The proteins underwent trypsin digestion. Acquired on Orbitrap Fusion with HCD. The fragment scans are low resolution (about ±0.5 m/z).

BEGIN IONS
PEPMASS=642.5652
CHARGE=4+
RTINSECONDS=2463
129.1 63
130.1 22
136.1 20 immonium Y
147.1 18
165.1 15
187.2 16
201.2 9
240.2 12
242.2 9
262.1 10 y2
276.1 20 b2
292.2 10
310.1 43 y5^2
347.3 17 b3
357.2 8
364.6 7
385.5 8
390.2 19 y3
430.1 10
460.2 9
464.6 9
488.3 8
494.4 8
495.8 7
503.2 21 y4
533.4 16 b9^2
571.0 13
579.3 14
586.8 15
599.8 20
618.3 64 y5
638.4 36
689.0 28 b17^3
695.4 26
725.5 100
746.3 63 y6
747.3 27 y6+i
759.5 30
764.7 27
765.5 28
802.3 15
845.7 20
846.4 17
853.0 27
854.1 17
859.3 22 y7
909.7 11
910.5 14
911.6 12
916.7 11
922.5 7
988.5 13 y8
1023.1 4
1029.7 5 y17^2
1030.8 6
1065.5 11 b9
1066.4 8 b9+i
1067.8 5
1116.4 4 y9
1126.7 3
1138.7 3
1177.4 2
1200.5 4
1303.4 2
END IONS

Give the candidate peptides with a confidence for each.
M[Oxidation]QAYQDIKAKEEQELQDIQSR (near certain, 99%)